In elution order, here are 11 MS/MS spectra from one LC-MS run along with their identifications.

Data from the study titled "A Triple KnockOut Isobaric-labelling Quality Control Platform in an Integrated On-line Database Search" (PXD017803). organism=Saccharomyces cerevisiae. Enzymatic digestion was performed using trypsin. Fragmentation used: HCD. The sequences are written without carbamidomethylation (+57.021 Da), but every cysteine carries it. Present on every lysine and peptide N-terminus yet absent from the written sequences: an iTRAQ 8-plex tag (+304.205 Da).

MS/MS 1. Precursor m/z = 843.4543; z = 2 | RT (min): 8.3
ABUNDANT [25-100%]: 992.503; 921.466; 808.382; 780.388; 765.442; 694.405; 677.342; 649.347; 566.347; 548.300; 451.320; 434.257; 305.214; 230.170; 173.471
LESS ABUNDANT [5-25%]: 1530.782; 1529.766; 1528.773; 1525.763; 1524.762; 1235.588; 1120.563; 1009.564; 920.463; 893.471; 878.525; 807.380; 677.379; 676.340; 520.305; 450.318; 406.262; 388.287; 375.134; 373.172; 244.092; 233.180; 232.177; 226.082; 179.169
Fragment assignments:
y1	451.32
y2	566.35
y3	694.41
y4	765.44
y5	878.53
y6	1009.56
b1	434.26
b2	548.30
b3	677.34
b4	808.38
b5	921.47
b6	992.50
b7	1120.56
b8	1235.59
y3-NH3	677.38
a1	406.26
a2	520.31
a3	649.35
a4	780.39
a5	893.47
int(NE-H2O)	226.08
int(NE)	244.09
int(NEM)	375.13
tag ion	305.21
Rank 1: ENEMLAQDK - 0.99
Molecular formula: C57[13C]14H120N18[15N]2O24S
Intensity explained: 79%

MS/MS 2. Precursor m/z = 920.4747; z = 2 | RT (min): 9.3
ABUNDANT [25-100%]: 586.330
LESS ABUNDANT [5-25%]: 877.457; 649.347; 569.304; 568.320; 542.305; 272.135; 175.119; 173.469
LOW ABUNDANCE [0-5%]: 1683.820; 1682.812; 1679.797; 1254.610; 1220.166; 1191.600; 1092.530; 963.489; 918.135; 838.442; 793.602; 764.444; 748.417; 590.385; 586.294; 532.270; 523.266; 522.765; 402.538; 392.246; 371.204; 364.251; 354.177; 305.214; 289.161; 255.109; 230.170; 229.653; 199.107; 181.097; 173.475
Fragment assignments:
y1	175.12
y2	289.16
y5	586.33
y8	963.49
y9	1092.53
y10	1191.60
b1	392.25
b3	649.35
b4	748.42
b5	877.46
b8	1254.61
y2-NH3	272.14
y3-NH3	371.20
y5-H2O	568.32
y5-NH3	569.30
a1	364.25
int(PT-H2O)	181.10
int(PT)	199.11
tag ion	305.21
Rank 1: SQEVEYVDPTVNR - 0.99
Molecular formula: C72[13C]7H126N21[15N]O28
Intensity explained: 70%

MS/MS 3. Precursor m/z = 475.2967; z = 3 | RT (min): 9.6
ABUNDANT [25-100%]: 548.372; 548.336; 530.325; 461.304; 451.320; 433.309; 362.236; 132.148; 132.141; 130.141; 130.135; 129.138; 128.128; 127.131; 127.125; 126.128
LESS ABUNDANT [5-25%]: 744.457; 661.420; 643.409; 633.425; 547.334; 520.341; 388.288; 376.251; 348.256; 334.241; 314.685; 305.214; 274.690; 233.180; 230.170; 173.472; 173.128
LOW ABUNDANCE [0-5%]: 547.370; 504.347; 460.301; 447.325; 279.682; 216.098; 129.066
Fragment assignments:
y1	451.32
y2	548.37
y2 2+	274.69
b1	362.24
b2	461.30
b3	548.34
b4	661.42
b3-H2O	530.33
b4-H2O	643.41
b5-H2O	744.46
a1	334.24
a2	433.31
a3	520.34
a4	633.43
int(TN)	216.10
tag ion	305.21
Rank 1: GVSITNPK - 0.99
Molecular formula: C49[13C]14H110N16[15N]2O18
Intensity explained: 54%

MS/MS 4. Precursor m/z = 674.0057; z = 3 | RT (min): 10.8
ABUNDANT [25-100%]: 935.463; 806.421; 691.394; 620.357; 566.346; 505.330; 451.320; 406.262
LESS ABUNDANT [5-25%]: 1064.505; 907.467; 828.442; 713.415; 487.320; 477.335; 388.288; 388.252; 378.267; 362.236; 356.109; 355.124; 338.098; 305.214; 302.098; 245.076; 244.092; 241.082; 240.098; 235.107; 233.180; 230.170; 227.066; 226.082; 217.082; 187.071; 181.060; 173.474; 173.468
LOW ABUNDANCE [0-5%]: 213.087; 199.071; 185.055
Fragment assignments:
y1	451.32
y2	566.35
y3	713.42
y4	828.44
b1	406.26
b2	505.33
b3	620.36
b4	691.39
b5	806.42
b6	935.46
b7	1064.51
b2-H2O	487.32
a1	378.27
a2	477.34
a6	907.47
int(DA)	187.07
int(DE-CO)	217.08
int(DE-H2O)	227.07
int(QD)	244.09
int(DE)	245.08
int(DAD)	302.10
tag ion	305.21
Rank 1: TVDADEEQDFDK - 0.99
Molecular formula: C72[13C]14H134N20[15N]2O33
Intensity explained: 78%

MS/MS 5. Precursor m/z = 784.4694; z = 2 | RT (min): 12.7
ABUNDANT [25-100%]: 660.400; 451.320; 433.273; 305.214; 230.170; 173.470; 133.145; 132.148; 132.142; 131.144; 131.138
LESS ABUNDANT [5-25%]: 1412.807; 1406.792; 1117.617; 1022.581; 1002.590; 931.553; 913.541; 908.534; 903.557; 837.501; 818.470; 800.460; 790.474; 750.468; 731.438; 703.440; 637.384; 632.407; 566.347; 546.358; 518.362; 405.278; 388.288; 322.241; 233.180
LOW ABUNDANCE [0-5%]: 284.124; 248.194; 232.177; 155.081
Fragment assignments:
y1	451.32
y2	566.35
y3	637.38
y4	750.47
y5	837.50
y6	908.53
y7	1022.58
b1	433.27
b2	546.36
b3	660.40
b4	731.44
b5	818.47
b6	931.55
b7	1002.59
b8	1117.62
b5-H2O	800.46
b6-H2O	913.54
a1	405.28
a2	518.36
a3	632.41
a4	703.44
a5	790.47
a6	903.56
tag ion	305.21
Rank 1: QLNASLADK - 0.99
Molecular formula: C54[13C]14H118N18[15N]2O21
Intensity explained: 43%

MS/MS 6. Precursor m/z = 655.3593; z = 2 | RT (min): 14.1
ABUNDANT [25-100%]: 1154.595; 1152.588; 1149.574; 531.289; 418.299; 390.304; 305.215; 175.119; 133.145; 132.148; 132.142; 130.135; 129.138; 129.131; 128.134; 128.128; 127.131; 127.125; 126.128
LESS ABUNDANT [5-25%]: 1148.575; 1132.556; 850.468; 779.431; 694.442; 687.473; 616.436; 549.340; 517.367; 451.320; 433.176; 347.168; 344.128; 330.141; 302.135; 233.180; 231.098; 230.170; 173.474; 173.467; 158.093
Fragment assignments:
y1	175.12
y3	347.17
y5	531.29
b1	418.30
b2	549.34
b4	779.43
b5	850.47
y1-NH3	158.09
y3-NH3	330.14
a1	390.30
tag ion	305.22
Rank 1: LMTEAIGDR - 0.99
Molecular formula: C48[13C]7H96N15[15N]O18S
Intensity explained: 21%

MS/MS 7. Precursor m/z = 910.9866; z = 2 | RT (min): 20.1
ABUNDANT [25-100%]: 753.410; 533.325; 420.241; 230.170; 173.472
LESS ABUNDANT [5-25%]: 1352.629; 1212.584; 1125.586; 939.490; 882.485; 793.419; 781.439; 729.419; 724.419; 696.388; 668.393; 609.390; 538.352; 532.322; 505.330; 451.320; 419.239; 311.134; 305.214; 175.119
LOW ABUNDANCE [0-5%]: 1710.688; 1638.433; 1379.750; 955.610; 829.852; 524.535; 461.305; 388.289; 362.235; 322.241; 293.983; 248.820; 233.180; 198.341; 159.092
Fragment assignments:
y1	451.32
y2	538.35
y3	609.39
y4	724.42
y5	781.44
y6	882.49
y8	1125.59
b1	420.24
b2	533.33
b3	696.39
b4	753.41
b5	939.49
b8	1212.58
a2	505.33
a3	668.39
immonium W	159.09
tag ion	305.21
Rank 1: DIYGWTGDASK - 0.99
Molecular formula: C68[13C]14H125N19[15N]2O25
Intensity explained: 65%

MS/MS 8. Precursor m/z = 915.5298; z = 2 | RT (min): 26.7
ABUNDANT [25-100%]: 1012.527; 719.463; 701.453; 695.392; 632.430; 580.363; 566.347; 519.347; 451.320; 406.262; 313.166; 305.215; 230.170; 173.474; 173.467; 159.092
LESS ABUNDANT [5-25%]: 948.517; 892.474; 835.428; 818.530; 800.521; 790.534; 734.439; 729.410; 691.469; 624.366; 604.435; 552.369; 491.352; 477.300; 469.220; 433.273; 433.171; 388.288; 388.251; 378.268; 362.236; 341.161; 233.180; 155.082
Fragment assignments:
y1	451.32
y2	580.36
y3	695.39
y6	1012.53
b1	406.26
b2	519.35
b3	632.43
b4	719.46
b5	818.53
b4-H2O	701.45
b5-H2O	800.52
a1	378.27
a2	491.35
a3	604.44
a4	691.47
a5	790.53
int(PG)	155.08
int(PGYD)	433.17
tag ion	305.22
Rank 1: TLLSVPGYDEK - 0.99
Molecular formula: C69[13C]14H136N18[15N]2O25
Intensity explained: 63%

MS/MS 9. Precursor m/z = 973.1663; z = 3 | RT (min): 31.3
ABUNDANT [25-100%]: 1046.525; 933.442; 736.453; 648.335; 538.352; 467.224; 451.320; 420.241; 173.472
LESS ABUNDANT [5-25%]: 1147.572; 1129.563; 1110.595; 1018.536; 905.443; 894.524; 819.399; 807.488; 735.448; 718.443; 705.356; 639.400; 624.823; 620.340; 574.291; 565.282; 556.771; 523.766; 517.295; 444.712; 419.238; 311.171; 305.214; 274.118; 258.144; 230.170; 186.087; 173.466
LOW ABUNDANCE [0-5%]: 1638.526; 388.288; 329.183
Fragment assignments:
y1	451.32
y2	538.35
y3	639.40
y4	736.45
y5	807.49
y6	894.52
y8	1110.60
b1	420.24
b2	517.30
b3	648.34
b4	705.36
b5	819.40
b6	933.44
b7	1046.53
b8	1147.57
y4-H2O	718.44
b8-H2O	1129.56
a3	620.34
a6	905.44
a7	1018.54
int(AN)	186.09
int(SGL)	258.14
int(NIT-H2O)	311.17
int(NIT)	329.18
tag ion	305.21
Rank 1: DPMGNNITFSGLANATDSAPTSK - 0.99
Molecular formula: C110[13C]14H201N33[15N]2O43S
Intensity explained: 76%

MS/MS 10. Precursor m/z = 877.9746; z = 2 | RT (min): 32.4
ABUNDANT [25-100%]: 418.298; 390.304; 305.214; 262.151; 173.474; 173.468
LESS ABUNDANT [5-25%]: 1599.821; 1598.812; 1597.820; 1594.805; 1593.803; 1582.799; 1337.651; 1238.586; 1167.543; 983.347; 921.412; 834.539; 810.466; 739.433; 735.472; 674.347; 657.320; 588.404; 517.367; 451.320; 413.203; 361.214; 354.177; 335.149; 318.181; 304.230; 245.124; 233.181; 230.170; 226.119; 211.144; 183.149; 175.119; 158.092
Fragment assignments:
y1	175.12
y2	262.15
y6	674.35
y8	921.41
y10	1167.54
y11	1238.59
y12	1337.65
b1	418.30
b2	517.37
b3	588.40
b4	735.47
b5	834.54
y1-NH3	158.09
y2-NH3	245.12
y6-NH3	657.32
a1	390.30
int(PI-CO)	183.15
int(PI)	211.14
int(VAF)	318.18
int(PISD)	413.20
tag ion	305.21
Rank 1: IVAFVCSPISDSR - 0.99
Molecular formula: C70[13C]7H127N20[15N]O23S
Intensity explained: 60%

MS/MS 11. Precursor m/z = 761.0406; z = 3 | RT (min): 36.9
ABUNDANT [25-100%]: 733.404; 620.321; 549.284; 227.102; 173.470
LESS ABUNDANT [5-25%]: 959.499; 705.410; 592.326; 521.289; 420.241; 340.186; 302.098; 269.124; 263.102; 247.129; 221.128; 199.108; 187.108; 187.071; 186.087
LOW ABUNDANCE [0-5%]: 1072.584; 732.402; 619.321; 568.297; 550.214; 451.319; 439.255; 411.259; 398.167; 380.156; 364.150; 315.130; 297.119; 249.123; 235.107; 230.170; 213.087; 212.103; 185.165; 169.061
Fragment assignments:
y2	247.13
b1	420.24
b2	549.28
b3	620.32
b4	733.40
b6	959.50
b7	1072.58
a2	521.29
a3	592.33
a4	705.41
int(EG-H2O)	169.06
int(GQ)	186.09
int(EG)	187.07
int(PE-CO)	199.11
int(TF-CO)	221.13
int(PE)	227.10
int(FD-CO)	235.11
int(TF)	249.12
int(FD)	263.10
int(EGQ-H2O)	297.12
int(DAD)	302.10
int(EGQ)	315.13
int(IPE)	340.19
int(TFD)	364.15
int(PELV)	439.26
int(PELVE)	568.30
Rank 1: DEAIPELVEGQTFDADVE - 0.90
Molecular formula: C92[13C]7H153N22[15N]O38
Intensity explained: 85%